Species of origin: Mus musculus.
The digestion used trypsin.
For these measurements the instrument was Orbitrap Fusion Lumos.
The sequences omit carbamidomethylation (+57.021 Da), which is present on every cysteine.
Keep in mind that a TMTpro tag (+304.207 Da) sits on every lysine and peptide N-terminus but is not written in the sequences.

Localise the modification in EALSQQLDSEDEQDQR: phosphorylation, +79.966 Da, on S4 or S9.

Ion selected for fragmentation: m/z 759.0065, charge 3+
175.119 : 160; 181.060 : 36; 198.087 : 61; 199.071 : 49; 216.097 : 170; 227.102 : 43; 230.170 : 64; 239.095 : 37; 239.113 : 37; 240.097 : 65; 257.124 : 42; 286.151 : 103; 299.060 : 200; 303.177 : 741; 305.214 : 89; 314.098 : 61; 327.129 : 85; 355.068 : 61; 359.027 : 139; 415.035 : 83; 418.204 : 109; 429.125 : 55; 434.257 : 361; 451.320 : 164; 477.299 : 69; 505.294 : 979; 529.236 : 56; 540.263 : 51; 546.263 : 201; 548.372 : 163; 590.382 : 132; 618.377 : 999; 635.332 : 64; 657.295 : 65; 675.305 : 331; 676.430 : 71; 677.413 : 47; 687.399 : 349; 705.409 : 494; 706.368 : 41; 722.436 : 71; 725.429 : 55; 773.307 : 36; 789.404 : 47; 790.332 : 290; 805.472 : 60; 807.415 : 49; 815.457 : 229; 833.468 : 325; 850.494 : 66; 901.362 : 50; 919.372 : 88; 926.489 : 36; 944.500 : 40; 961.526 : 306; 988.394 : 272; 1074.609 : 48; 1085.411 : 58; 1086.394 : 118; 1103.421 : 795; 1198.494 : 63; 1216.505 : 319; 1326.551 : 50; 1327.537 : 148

Result: site S9, EALSQQLDS[Phospho]EDEQDQR. Looking at b4 at 705.409, b5 at 833.468 and b6 at 961.526, the match is with S9, not with S4.

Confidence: 99%
Annotated peaks: 618.377: b3, 505.294: b2, 1103.421: y9-H3PO4, 303.177: y2, 705.409: b4, 434.257: b1, 687.399: b4-H2O, 675.305: y5, 833.468: b5, 1216.505: y10-H3PO4, 961.526: b6, 790.332: y6, 988.394: y8-H3PO4, 815.457: b5-H2O, 546.263: y4, 216.097: internal SQ, 175.119: y1, 590.382: a3, 418.204: y3, 286.151: y2-NH3, 305.214: cleaved tag, 919.372: y7, 477.299: a2, 657.295: y5-H2O, 198.087: internal SQ-H2O, 805.472: a5, 529.236: y4-NH3, 901.362: y7-H2O, 1074.609: b7, 677.413: a4, 257.124: internal QQ, 944.500: b6-NH3, 773.307: y6-NH3